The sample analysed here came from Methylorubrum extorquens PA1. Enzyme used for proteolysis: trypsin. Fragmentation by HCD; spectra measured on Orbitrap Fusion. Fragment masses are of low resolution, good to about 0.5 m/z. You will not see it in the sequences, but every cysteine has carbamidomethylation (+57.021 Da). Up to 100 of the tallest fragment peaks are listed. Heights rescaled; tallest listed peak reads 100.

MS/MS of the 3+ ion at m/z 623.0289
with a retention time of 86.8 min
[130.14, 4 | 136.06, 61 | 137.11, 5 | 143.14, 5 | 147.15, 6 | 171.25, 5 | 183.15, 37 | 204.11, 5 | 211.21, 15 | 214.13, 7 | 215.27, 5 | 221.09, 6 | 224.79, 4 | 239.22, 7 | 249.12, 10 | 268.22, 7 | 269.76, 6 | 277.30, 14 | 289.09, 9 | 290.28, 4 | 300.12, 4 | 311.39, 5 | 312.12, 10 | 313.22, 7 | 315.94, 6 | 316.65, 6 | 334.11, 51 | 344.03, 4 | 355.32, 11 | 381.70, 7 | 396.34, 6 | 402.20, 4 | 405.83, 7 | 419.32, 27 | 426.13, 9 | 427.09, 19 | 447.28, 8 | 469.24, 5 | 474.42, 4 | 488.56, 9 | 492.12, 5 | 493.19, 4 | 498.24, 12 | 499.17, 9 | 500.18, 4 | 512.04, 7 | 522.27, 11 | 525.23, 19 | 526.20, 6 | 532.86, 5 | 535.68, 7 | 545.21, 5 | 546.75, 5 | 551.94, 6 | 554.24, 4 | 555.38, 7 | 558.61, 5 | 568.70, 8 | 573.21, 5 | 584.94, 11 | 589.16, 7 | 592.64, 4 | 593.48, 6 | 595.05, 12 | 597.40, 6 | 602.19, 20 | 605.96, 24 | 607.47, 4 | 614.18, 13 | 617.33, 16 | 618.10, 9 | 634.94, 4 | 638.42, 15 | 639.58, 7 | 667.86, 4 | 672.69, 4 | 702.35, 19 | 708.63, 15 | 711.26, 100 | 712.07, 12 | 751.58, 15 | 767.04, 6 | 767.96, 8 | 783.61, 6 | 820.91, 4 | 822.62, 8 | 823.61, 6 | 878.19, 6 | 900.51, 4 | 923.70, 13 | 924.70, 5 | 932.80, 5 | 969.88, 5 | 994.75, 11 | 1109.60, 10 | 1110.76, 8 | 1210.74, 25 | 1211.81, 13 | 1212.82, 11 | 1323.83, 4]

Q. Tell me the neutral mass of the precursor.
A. The m/z less the proton mass (1.00728), all multiplied by 3, is 1866.065 Da.

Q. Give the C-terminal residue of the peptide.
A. K, that is, lysine.

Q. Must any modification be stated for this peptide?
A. No modification to report.

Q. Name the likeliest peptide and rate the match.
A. IGYLPITDATALLVAHAK, 99%

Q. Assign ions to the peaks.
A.
147.15 → y1+
355.32 → y3+
426.13 → y4+
525.23 → y5+
638.42 → y6+
751.58 → y7+
822.62 → y8+
923.70 → y9+
994.75 → y10+
498.24 → y10++
1109.60 → y11+
555.38 → y11++
1210.74 → y12+
605.96 → y12++
1323.83 → y13+
711.26 → y14++
171.25 → b2+
334.11 → b3+
447.28 → b4+
130.14 → y1-NH3+
143.14 → a2+
419.32 → a4+
617.33 → precursor-H2O+++
136.06 → imm. Y
526.20 → y5+ isotope
639.58 → y6+ isotope
924.70 → y9+ isotope
1110.76 → y11+ isotope
1211.81 → y12+ isotope

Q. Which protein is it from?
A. ABC transporter substrate-binding protein (KEC54_19175, A0AAX3WB01), residues 60 to 77 (other genes whose proteins hold it: 1).

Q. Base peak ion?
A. Identity of m/z 711.26: y14++ - the last 14 residues (PITDATALLVAHAK), charge 2+.

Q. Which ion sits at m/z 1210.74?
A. The peak at m/z 1210.74 is y12+: the last 12 residues (TDATALLVAHAK), charge 1+.

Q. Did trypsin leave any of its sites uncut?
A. None were missed.